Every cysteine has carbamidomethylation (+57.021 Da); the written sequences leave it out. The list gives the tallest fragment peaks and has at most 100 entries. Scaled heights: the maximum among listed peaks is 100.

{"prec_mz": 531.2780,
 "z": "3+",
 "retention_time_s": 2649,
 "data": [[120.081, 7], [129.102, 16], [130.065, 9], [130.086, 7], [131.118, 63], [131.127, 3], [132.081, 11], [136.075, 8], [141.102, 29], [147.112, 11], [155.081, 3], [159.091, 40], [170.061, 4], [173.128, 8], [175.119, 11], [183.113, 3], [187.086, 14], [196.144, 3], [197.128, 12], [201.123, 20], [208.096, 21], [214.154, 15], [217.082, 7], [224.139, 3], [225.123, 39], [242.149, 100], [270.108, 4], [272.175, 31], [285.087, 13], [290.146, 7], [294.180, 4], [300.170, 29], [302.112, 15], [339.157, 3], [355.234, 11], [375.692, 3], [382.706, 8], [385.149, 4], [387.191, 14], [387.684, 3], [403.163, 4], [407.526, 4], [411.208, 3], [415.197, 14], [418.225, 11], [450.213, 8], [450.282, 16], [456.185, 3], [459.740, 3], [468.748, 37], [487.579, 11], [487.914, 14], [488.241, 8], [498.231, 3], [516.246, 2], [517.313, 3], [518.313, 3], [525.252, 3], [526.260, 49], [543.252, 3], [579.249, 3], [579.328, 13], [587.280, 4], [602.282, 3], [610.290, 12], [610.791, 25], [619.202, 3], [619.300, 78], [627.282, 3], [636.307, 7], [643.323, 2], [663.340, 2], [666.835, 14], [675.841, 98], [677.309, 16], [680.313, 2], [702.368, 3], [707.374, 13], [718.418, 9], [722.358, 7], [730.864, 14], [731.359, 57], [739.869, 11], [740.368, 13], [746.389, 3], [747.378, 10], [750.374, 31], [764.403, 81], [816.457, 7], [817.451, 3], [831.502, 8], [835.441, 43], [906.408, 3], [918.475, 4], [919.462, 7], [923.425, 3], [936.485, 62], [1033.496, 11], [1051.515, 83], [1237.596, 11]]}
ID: LQIWDTAGQERFK
Certainty: weak
Not ruled out: LQLWDTAGQERFK (weak)
Mass alone cannot separate the I and L versions.
Neutral mass: 1590.812 Da
What each peak is, taking the likeliest candidate: 120.081 = imm(F); 129.102 = y1-18; 130.086 = y1-17; 147.112 = y1; 159.091 = imm(W); 214.154 = a2; 217.082 = internal-DT; 224.139 = b2-18; 225.123 = b2-17; 242.149 = b2; 272.175 = internal-IW-28; 294.180 = y2; 300.170 = internal-IW; 302.112 = internal-WD; 355.234 = b3; 382.706 = y6^2+; 385.149 = internal-WDT-18; 403.163 = internal-WDT; 415.197 = internal-IWD; 418.225 = y7^2+; 450.282 = y3; 459.740 = y8-18^2+; 468.748 = y8^2+; 516.246 = internal-IWDT; 526.260 = y9^2+; 543.252 = internal-QIWD; 579.328 = y4; 610.290 = y10-18^2+; 610.791 = y10-17^2+; 619.300 = y10^2+; 666.835 = y11-18^2+; 675.841 = y11^2+; 730.864 = y12-18^2+; 731.359 = y12-17^2+; 739.869 = y12^2+; 740.368 = b6-17; 746.389 = y6-18; 747.378 = y6-17; 764.403 = y6; 835.441 = y7; 918.475 = y8-18; 919.462 = y8-17; 936.485 = y8; 1033.496 = y9-18; 1051.515 = y9; 1237.596 = y10

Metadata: Species: Homo sapiens. Fragmentation: HCD.